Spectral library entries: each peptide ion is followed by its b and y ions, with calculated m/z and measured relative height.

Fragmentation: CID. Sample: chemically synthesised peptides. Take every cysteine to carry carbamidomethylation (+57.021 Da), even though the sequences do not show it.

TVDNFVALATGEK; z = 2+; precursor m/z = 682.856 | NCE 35
201.123 = 60 [b2]
276.155 = 20 [y2]
316.150 = 60 [b3]
333.177 = 160 [y3]
430.193 = 70 [b4]
434.225 = 360 [y4]
505.262 = 589 [y5]
525.285 = 20 [y10 2+]
577.262 = 330 [b5]
582.798 = 30 [y11 2+]
618.346 = 450 [y6]
632.333 = 40 [y12 2+]
676.330 = 20 [b6]
689.383 = 669 [y7]
747.367 = 60 [b7]
788.451 = 999 [y8]
860.451 = 90 [b8]
931.488 = 90 [b9]
935.520 = 200 [y9]
1032.536 = 60 [b10]
1049.563 = 150 [y10]
1164.589 = 909 [y11]
1218.600 = 60 [b12]

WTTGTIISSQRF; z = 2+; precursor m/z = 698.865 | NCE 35
288.134 = 155 [b2]
322.187 = 72 [y2]
369.201 = 10 [y6 2+]
389.182 = 31 [b3]
446.203 = 31 [b4]
450.246 = 103 [y3]
476.267 = 21 [y8 2+]
504.777 = 31 [y9 2+]
537.278 = 391 [y4]
547.251 = 103 [b5]
555.301 = 155 [y10 2+]
605.825 = 134 [y11 2+]
616.325 = 999 [b11 2+]
624.310 = 947 [y5]
660.335 = 309 [b6]
737.394 = 865 [y6]
773.419 = 93 [b7]
850.478 = 309 [y7]
860.451 = 72 [b8]
947.483 = 31 [b9]
951.526 = 62 [y8]
1008.547 = 175 [y9]
1075.542 = 21 [b10]
1109.595 = 412 [y10]
1210.643 = 62 [y11]
1231.643 = 21 [b11]

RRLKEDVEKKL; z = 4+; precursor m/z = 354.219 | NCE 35
130.602 = 12 [y2 2+]
132.102 = 12 [y1]
194.650 = 12 [y3 2+]
260.197 = 36 [y2]
266.824 = 95 [b6 3+]
277.698 = 36 [b4 2+]
299.847 = 59 [b7 3+]
308.705 = 559 [y5 2+]
342.219 = 95 [b5 2+]
342.861 = 95 [b8 3+]
366.219 = 12 [y6 2+]
385.560 = 48 [b9 3+]
388.292 = 59 [y3]
399.733 = 999 [b6 2+]
428.258 = 464 [b10 3+]
449.267 = 36 [b7 2+]
513.788 = 131 [b8 2+]
517.334 = 59 [y4]
577.836 = 178 [b9 2+]

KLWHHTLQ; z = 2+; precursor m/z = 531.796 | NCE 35
242.186 = 103 [b2]
260.160 = 138 [y2]
351.695 = 103 [b5 2+]
361.208 = 138 [y3]
402.219 = 69 [b6 2+]
411.206 = 103 [y6 2+]
428.266 = 207 [b3]
458.761 = 999 [b7 2+]
467.748 = 310 [y7 2+]
498.267 = 379 [y4]
565.325 = 379 [b4]
635.326 = 310 [y5]
702.383 = 276 [b5]
803.431 = 241 [b6]
821.405 = 379 [y6]
916.515 = 620 [b7]
934.489 = 241 [y7]

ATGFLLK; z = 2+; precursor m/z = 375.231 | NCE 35
147.113 = 40 [y1]
173.092 = 260 [b2]
260.197 = 30 [y2]
339.713 = 50 [y6 2+]
490.266 = 20 [b5]
520.349 = 30 [y4]
577.371 = 999 [y5]
603.350 = 40 [b6]
678.419 = 80 [y6]

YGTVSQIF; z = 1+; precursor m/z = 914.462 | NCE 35
407.229 = 29 [y3]
421.208 = 29 [b4]
494.261 = 101 [y4]
508.240 = 14 [b5]
593.329 = 14 [y5]
636.299 = 217 [b6]
749.383 = 999 [b7]